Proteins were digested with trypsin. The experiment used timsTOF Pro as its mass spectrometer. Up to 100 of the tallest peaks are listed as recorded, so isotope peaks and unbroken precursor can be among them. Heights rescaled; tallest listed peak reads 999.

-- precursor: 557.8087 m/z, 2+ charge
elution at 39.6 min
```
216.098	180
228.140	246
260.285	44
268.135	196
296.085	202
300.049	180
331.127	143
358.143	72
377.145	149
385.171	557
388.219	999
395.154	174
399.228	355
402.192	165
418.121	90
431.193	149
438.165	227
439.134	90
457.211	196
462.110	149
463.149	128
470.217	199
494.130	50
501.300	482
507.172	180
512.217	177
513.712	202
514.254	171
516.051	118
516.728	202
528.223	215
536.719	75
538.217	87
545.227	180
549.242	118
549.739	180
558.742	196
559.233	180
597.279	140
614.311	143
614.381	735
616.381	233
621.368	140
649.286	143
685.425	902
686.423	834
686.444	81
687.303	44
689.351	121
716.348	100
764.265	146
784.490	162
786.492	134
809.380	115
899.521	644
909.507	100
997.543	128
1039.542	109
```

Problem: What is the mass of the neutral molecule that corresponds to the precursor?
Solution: 1113.603 Da, which is the difference m/z − 1.00728 multiplied by 2.

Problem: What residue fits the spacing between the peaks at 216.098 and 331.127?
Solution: The observed gap, 115.029, agrees with the residue mass of aspartate (D), 115.027.

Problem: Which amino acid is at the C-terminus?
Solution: It is lysine (K).

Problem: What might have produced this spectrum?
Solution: {"TNDVAILPSGK": "high"}

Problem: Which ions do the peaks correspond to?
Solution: 388.219 (y4) | 685.425 (y7) | 614.381 (y6) | 899.521 (y9) | 501.300 (y5) | 216.098 (b2) | 784.490 (y8) | 331.127 (b3) | 614.311 (b6) | 597.279 (b6-NH3)

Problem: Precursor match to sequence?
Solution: The m/z calculates to 557.8088, so the error is -0.1 ppm.

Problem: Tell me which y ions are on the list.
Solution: y4, y5, y6, y7, y8 and y9.

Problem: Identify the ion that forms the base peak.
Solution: The peak at m/z 388.219 belongs to y4, i.e. the last 4 residues (PSGK), charge 1+.

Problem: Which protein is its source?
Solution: Phenylacetate-CoA ligase (SAMN05444388_101906, A0A1M5HL63), residues 337 to 347 (other genes whose proteins hold it: 1).